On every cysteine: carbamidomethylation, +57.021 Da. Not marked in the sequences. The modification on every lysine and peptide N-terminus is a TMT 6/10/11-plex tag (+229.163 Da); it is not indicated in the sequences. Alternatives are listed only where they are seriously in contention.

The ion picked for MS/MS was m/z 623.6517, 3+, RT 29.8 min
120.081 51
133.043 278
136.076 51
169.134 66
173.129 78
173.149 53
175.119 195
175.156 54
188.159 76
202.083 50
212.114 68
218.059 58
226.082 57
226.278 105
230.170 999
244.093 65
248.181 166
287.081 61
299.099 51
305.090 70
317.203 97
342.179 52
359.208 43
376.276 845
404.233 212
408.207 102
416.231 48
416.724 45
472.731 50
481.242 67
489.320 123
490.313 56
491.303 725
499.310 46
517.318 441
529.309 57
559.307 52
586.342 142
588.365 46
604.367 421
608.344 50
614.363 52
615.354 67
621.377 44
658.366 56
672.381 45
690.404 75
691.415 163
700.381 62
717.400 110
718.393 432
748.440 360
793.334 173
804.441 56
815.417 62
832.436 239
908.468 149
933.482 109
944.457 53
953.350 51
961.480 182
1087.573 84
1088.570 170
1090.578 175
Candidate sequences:
1) SSLSNNECGSLDK [near certain, 99%]
Error: -1.0 ppm
Intensity explained: 66%
Cleavages seen: 10 of 12
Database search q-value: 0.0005
Source protein: Telomere-associated protein RIF1 (RIF1, Q5UIP0)
Location: 1148-1160
Organism: Homo sapiens
Precursor neutral mass: 1867.933 Da
Stretches of unproven order: S4-N5, S10-L11
Peaks accounted for: 133.043 C(cam) immonium; 202.083 internal SN; 218.059 internal CG; 226.082 internal NE-H2O; 230.170 tag ion; 244.093 internal NE; 287.081 internal CGS-H2O; 305.090 internal CGS; 317.203 b1; 376.276 y1; 404.233 b2; 489.320 a3; 491.303 y2; 499.310 b3-H2O; 517.318 b3; 586.342 b4-H2O; 691.415 y4; 700.381 b5-H2O; 718.393 b5; 748.440 y5; 804.441 a6; 815.417 b6-NH3; 832.436 b6; 908.468 y6; 933.482 a7; 944.457 b7-NH3; 961.480 b7

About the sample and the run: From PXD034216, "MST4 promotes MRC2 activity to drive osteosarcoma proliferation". The sample is from Homo sapiens. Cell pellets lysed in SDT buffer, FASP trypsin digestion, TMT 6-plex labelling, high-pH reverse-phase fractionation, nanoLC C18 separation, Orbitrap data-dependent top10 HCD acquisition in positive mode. The sample: strain: SaOS-2; material: osteosarcoma cells; tmt mix: MST4 overexpression and empty vector control, three replicates each. Digestion: trypsin. The spectra come from Orbitrap Fusion, and fragmentation was by HCD.